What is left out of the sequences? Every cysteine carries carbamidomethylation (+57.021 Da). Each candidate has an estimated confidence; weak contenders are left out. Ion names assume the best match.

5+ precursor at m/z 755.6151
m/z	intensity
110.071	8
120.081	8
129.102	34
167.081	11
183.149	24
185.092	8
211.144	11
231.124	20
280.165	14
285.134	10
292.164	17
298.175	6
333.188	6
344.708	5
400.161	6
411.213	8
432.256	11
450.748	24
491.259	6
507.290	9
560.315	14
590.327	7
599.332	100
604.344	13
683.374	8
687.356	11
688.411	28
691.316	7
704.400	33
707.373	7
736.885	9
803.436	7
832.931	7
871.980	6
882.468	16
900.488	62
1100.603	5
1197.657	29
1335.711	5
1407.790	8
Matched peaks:
333.19  y3 +TGR
432.26  y4 +V
560.32  y5 +Q
688.41  y6 +K
344.71  y6²⁺
803.44  y7 +D
900.49  y8 +P
450.75  y8²⁺
507.29  y9²⁺ +L
1100.60  y10 +S
1197.66  y11 +P
599.33  y11²⁺
1407.79  y13 +PI
704.40  y13²⁺
292.16  b2 +YK
691.32  b5 +HFD
832.93  b12²⁺
882.47  b13²⁺ +V
590.33  y11-H2O²⁺
411.21  b3-H2O
167.08  int(PS-H2O)
183.15  int(IP-CO)
185.09  int(PS)
211.14  int(IP)
280.17  int(IPS-H2O)
285.13  int(HF)
298.18  int(IPS)
400.16  int(HFD)
110.07  Imm-H
120.08  Imm-F
Potential peptides: {"YKHFDWLYERLLVKFGSAIPIPSLPDKQVTGR": "90%"}
Formula: C179H273N45O45; Monoisotopic mass: 3773.0457 Da; Precursor error: -1.7 ppm; Cleavages seen: 14 of 31; From protein: Sorting nexin-9 (SNX9, Q9Y5X1); Position in protein: 287-318; Species: Homo sapiens; Precursor neutral mass: 3773.039 Da

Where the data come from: The sample was sourced from Homo sapiens. The peptides result from digestion with trypsin. The method of fragmentation was HCD.